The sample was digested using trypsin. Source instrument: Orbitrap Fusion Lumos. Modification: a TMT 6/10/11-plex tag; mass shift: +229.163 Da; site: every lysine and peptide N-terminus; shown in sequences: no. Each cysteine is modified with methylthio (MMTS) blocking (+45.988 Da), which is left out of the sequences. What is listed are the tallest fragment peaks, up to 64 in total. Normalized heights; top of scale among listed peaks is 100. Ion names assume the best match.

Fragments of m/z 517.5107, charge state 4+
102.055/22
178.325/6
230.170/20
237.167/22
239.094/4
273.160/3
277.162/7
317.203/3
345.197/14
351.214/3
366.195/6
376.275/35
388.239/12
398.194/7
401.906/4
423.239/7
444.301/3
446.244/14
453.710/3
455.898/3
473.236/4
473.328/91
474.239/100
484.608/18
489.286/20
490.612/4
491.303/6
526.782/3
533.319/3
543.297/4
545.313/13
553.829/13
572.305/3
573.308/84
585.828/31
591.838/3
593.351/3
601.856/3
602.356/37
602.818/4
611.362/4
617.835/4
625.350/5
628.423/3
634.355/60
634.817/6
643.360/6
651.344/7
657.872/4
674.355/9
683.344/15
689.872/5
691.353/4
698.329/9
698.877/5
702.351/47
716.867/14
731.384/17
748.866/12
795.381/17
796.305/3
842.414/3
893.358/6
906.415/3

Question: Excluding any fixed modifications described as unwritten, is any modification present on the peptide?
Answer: Yes, this peptide carries phosphorylation on S9 and oxidation on M10.

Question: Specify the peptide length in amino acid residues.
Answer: A total of 13 residues.

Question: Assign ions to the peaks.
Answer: y1 at 376.28; y2 at 473.33; y2^2 at 237.17; y8^2 at 634.82; y9^2 at 683.34; y9^3 at 455.90; b1 at 345.20; b2 at 474.24; b3 at 573.31; b4 at 702.35; b7^2 at 526.78; y8-H3PO4^2 at 585.83; y8-CH4SO^2 at 602.82; y9-H3PO4^2 at 634.36; y9-CH4SO^2 at 651.34; y10-H3PO4^2 at 698.88; b9-H3PO4^2 at 617.84; b10-H3PO4^2 at 691.35; b11-H3PO4^2 at 748.87; a1 at 317.20; a2 at 446.24; a3 at 545.31; a4 at 674.36; internal PPR at 351.21; internal PRIS[Phospho]M[Oxidation]D at 796.31; immonium E at 102.06; cleaved tag at 230.17

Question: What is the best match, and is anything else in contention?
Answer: DEVEPPRIS[Phospho]M[Oxidation]DPK - 99%